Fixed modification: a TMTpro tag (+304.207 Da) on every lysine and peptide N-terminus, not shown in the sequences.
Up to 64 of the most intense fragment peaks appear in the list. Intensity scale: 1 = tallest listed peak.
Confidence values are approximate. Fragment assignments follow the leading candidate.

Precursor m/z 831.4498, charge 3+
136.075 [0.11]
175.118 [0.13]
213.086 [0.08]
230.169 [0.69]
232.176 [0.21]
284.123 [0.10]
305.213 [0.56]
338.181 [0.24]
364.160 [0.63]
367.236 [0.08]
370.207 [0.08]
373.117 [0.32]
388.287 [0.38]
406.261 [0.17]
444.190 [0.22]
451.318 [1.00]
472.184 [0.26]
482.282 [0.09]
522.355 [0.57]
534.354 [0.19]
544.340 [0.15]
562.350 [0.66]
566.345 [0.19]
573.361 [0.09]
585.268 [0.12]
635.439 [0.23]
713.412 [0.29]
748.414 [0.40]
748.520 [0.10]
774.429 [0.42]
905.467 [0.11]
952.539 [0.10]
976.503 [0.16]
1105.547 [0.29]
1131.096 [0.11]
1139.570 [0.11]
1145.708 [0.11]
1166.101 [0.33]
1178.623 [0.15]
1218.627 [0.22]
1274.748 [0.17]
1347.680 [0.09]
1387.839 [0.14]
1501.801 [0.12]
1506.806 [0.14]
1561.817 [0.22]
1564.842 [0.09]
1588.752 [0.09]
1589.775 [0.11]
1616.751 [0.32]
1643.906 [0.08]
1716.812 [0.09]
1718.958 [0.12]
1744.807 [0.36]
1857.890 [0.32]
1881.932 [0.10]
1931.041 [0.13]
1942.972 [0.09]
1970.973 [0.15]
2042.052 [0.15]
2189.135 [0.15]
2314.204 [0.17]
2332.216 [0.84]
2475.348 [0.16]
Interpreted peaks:
136.08: immonium Y
305.21: whole tag
406.26: b1
451.32: y1
522.36: y2
635.44: y3
748.41: b4
748.52: y4
1588.75: a10
1616.75: b10
1716.81: a11
1744.81: b11
1857.89: b12
1942.97: a13
1970.97: b13
Ranking:
  TLNDM[Dioxidation]RQEYEQLIAK	0.85
Formula: C95[13C]14H180N24[15N]4O35S; Mass error: +1.5 ppm; Bond coverage: 7 of 14; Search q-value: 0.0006; Neutral mass: 2491.328 Da; Residues whose order the peaks leave open: L2-D4, M5-E10

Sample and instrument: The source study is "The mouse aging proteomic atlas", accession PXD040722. The specimen is from Mus musculus. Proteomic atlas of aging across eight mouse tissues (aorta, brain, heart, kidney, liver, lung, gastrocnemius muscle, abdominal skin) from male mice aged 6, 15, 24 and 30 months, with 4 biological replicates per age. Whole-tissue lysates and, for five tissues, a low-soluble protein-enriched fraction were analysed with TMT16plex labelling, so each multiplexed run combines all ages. Recorded for this sample: strain: C57BL/6J; genotype: wild type; mixed in run: ages 6, 15, 24 and 30 months. Protease for the digest: trypsin. Measured on Orbitrap Fusion Lumos.